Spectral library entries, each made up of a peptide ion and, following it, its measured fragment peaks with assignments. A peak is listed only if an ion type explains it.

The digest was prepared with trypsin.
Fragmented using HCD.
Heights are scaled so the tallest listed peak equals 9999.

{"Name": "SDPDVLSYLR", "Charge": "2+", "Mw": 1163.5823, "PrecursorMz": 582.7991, "MZ": [86.097,88.040,112.087,136.076,158.092,175.071,175.119,203.066,271.176,312.155,451.267,538.298,651.383,750.452,865.480,962.530], "rel": [9999,417,233,1643,372,307,1788,229,299,768,253,971,1160,829,950,352], "label": ["imm(L/I)","imm(D)","imm(R-NH3)","imm(Y)","y1-NH3","a2","y1","b2","y2-NH3","internal-PDV","y3","y4","y5","y6","y7","y8"]}
Estimated probability: 0.99

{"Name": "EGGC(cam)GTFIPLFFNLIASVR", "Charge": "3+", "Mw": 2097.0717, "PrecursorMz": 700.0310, "MZ": [157.133,158.092,159.076,159.113,169.061,175.119,183.149,185.128,187.072,187.107,200.139,211.144,221.128,228.134,249.122,257.160,262.118,267.149,274.186,295.145,341.218,344.190,358.212,361.219,375.204,432.255,544.177,545.341,658.424,691.243,709.258,755.446,772.467,804.336,919.544,1066.603,1276.738], "rel": [1398,1404,2016,1174,1097,8022,8915,1190,1299,1494,2199,8769,1341,2929,1675,2617,3933,2203,1124,1431,1203,1097,1954,3559,1104,6825,2084,9999,4187,2140,1312,1031,5756,2262,5805,3684,3476], "label": ["internal-IA-CO","y1-NH3","a2","internal-SV-CO","b2-H2O","y1","internal-IP-CO","internal-IA","b2","internal-SV","internal-NL-CO","internal-IP","internal-TF-CO","internal-NL","internal-TF","y2-NH3","internal-FN","internal-FF-CO","y2","internal-FF","internal-NLI","y3-NH3","internal-FIP","y3","internal-FNL","y4","b6-H2O","y5","y6","b7-H2O","b7","y7-NH3","y7","b8-H2O","y8","y9","y11"]}
Estimated probability: 0.99

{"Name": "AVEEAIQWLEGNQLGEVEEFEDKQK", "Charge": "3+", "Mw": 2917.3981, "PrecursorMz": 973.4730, "MZ": [257.161,258.144,275.171,300.157,403.267,429.200,500.232,518.294,647.337,794.404,923.449,1052.488,1151.554,1337.620], "rel": [8210,9267,5759,9999,9699,8122,6535,6795,4110,6107,3823,4801,3973,7508], "label": ["y2-H2O","y2-NH3","y2","b3","y3","b4","b5","y4","y5","y6","y7","y8","y9","y11"]}
Estimated probability: 0.98

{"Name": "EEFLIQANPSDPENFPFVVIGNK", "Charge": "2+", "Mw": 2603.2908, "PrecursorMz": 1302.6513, "MZ": [231.098,241.082,259.092,261.157,283.140,300.119,318.177,341.146,344.198,388.150,390.201,406.160,431.261,443.267,488.216,501.235,519.246,530.331,814.382,831.416,873.516,1360.711,1659.824], "rel": [1545,1760,9145,4570,2275,2187,5331,3576,4819,5703,1374,9999,5146,4084,2812,2600,3259,2798,1316,1379,5195,3393,1567], "label": ["a2","b2-H2O","b2","y2","internal-ANP","internal-PSD","y3","internal-PEN","internal-PFV","b3-H2O","internal-EFL","b3","y4","internal-PFVV","internal-PENF","b4-H2O","b4","y5","b7-NH3","b7","y8","y12","y15"]}
Estimated probability: 0.99